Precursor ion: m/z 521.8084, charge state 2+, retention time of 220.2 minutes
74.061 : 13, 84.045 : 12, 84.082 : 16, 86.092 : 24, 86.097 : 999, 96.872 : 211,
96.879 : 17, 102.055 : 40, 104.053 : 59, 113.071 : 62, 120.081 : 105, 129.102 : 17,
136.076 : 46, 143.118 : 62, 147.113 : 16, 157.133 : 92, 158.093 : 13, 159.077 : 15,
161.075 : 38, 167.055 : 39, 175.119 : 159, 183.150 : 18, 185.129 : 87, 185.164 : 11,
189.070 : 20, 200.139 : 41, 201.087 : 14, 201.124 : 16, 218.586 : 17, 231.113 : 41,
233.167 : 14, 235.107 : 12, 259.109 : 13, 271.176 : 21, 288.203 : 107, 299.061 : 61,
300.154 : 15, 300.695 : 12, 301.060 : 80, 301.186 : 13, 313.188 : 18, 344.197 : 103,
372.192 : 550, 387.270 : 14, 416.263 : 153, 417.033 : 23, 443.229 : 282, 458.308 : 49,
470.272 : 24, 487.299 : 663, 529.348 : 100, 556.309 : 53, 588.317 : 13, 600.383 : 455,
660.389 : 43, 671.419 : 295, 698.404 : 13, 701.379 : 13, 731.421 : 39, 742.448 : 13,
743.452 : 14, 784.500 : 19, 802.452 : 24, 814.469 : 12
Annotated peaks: 84.045 a1, 86.097 immonium L/I, 120.081 immonium F, 157.133 internal LA-CO, 158.093 y1-NH3, 175.119 y1, 185.129 internal LA, 231.113 a2, 259.109 b2, 271.176 y2-NH3, 288.203 y2, 300.695 y5++, 313.188 internal LAQ, 344.197 a3, 372.192 b3, 416.263 y3, 443.229 b4, 470.272 y4-NH3, 487.299 y4, 556.309 b5, 600.383 y5, 671.419 y6, 784.500 y7
Candidate sequences:
1. [Gln->pyro-Glu]-QFLALAQLR 99%
Modifications: cyclisation to pyroglutamate on the N-terminus
Calculated mass: 1041.5971 Da
Precursor mass error: +4.9 ppm
Explained intensity: 76%
Likely also present: GMEAEELAAMAAVLR, charge 3, m/z 521.26; its peaks: 189.070 b2, 387.270 y3, 458.308 y4, 529.348 y5, 660.389 y6, 731.421 y7

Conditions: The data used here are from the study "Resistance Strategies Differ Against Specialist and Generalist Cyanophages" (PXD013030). Protease: trypsin. Precursors were fragmented using HCD; instrument: Q Exactive.